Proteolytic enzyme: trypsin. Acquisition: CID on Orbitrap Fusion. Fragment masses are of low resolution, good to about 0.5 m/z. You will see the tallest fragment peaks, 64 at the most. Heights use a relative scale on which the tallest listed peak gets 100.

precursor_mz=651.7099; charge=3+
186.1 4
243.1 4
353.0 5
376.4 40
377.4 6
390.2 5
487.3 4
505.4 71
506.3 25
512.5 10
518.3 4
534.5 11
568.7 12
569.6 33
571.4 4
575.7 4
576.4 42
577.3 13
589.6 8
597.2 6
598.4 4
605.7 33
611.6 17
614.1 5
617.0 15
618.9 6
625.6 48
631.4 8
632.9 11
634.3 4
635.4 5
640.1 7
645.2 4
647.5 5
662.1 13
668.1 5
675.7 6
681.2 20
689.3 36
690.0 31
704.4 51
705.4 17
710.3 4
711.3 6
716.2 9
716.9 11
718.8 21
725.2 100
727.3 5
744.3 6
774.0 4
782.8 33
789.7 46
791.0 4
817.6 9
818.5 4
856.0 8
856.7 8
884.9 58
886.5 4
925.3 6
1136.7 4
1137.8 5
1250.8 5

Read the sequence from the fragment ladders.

The precursor appears at m/z 651.7099 with charge 3+; its neutral mass is 1952.108 Da.

Here is the y series, read from the C-terminus and starting from water plus a proton (19.018):
y1 376.4: +357.4 = K(+229.16)
y2 505.4: +129.0 = E
y3 576.4: +71.0 = A
y4 647.5: +71.1 = A
y5 704.4: +56.9 = G
y6 817.6: +113.2 = L/I
Delta (MH+ - last y): 1135.5 = an unresolved gap

b series (read from the N-terminus; start 1.007, a proton):
b2 186.1: +185.1 = a gap, perhaps A + N, or G + Q
b3 243.1: +57.0 = G
b4 390.2: +147.1 = F
b5 518.3: +128.1 = Q
b6 631.4: +113.1 = L/I
b7 744.3: +112.9 = L/I
b9 886.5: +142.2 = a gap consistent with A + A
b11 1136.7: +250.2 = a gap, perhaps H + L/I, or S + Y

What the steps support is <185.1>GFQLL<142.2><250.2>LGAAEK[TMT6plex]; they leave the rest open. L = Leu or Ile.

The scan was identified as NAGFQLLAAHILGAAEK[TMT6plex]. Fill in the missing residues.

185.1 Da is NA, whose residues add up to 185.080.
142.2 Da is AA, whose residues add up to 142.074.
250.2 Da is HI, whose residues add up to 250.143.
Calculated mass 1952.105 Da; observed 1952.108 Da.

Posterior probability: 99%
Peak labels:
* 186.1 = b2
* 243.1 = b3
* 376.4 = y1
* 377.4 = y1 13C
* 390.2 = b4
* 487.3 = y2-H2O
* 505.4 = y2
* 506.3 = y2 13C
* 512.5 = b10 2+
* 518.3 = b5
* 534.5 = y8 2+
* 568.7 = b11 2+
* 576.4 = y3
* 577.3 = y3 13C
* 605.7 = y10 2+
* 625.6 = b12 2+
* 631.4 = b6
* 647.5 = y4
* 662.1 = y11 2+
* 681.2 = b14-NH3 2+
* 689.3 = b14 2+
* 704.4 = y5
* 705.4 = y5 13C
* 718.8 = y12 2+
* 725.2 = b15 2+
* 727.3 = b7-NH3
* 744.3 = b7
* 782.8 = y13 2+
* 789.7 = b16 2+
* 817.6 = y6
* 818.5 = y6 13C
* 856.0 = y14 2+
* 884.9 = y15 2+
* 886.5 = b9
* 1136.7 = b11